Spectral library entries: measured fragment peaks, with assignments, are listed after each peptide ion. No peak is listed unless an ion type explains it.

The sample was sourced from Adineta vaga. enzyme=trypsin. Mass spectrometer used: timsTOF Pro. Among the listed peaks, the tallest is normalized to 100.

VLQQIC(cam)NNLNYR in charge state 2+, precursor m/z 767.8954
257.125 12 int QQ
338.181 6 y2
341.218 17 b3
370.210 10 int LQQ
452.227 29 y3
469.277 19 b4
477.220 12 y7(2+)
565.312 14 y4
565.339 6 b5-17
582.359 13 b5
661.815 29 y10(2+)
662.321 32 y5-17
679.354 18 y5
718.361 16 y11(2+)
759.371 7 parent-17(2+)
793.393 42 y6
953.426 100 y7
1066.507 54 y8
1194.567 31 y9
1322.629 7 y10
1323.642 10 y10+i
Estimated confidence: near certain

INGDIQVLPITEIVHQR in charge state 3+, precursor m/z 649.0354
341.218 6 int IQV
382.170 5 b4-18
383.157 19 b4-17
400.183 30 b4
414.198 12 int GDIQ
440.237 17 y3
485.272 10 a5
496.243 6 b5-17
498.290 6 y8(2+)
513.266 24 b5
539.305 40 y4
546.813 51 y9(2+)
603.355 24 y10(2+)
623.315 5 b6-18
624.300 7 b6-17
652.391 16 y5
707.912 7 y12-18(2+)
716.919 8 y12(2+)
722.383 5 b7-18
723.369 17 b7-17
740.395 20 b7
781.433 36 y6
836.455 4 b8-17
853.478 14 b8
882.480 60 y7
995.560 11 y8
1092.618 100 y9
1205.696 9 y10
1206.696 11 y10+i
Estimated confidence: near certain

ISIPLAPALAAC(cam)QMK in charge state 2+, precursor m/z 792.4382
211.145 5 int IP
282.183 20 int PLA
327.204 9 int ALAA
393.251 8 b4-18
495.246 8 y9(2+)
506.335 5 b5-18
530.770 15 y10(2+)
566.244 5 y4
577.370 9 b6-18
635.838 81 y12(2+)
637.283 12 y5
692.378 11 y13(2+)
708.321 18 y6
821.405 8 y7
892.435 8 y8
989.491 100 y9
1000.613 23 b11-18
1060.530 15 y10
1061.534 19 y10+i
1270.671 19 y12
Estimated confidence: near certain

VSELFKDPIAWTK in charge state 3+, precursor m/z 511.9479
244.131 10 int KD
298.139 9 b3-18
312.157 7 int SEL-18
330.166 18 int SEL
415.723 7 y7(2+)
434.238 32 y3
477.234 14 int SELF
487.264 11 y4-18
504.284 22 int LFKD
505.279 62 y4
553.304 14 y9(2+)
609.848 16 y10(2+)
618.360 17 y5
665.366 11 y11-18(2+)
715.412 100 y6
717.885 80 y12(2+)
819.427 18 b7
830.445 48 y7
916.473 8 b8
958.539 35 y8
1105.589 10 y9
Estimated confidence: near certain

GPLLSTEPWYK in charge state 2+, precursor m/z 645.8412
240.171 7 a3
250.157 2 b3-18
256.146 3 int PW-28
268.165 25 b3
284.138 7 int PW
292.167 2 y2-18
310.177 6 y2
353.256 15 a4
381.251 12 b4
415.185 3 int STEP
440.288 7 a5
447.203 10 y7-17(2+)
450.273 3 b5-18
468.281 5 b5
496.256 5 y3
575.298 2 y4-18
576.249 3 int EPWY
593.308 66 y4
608.322 3 y10-18(2+)
617.333 12 y10(2+)
680.361 4 b7-18
698.379 3 b7
704.342 7 y5-18
722.355 11 y5
795.427 2 b8
823.400 30 y6
892.416 4 y7-18
910.432 100 y7
1005.506 5 y8-18
1023.514 54 y8
1136.601 20 y9
Estimated confidence: near certain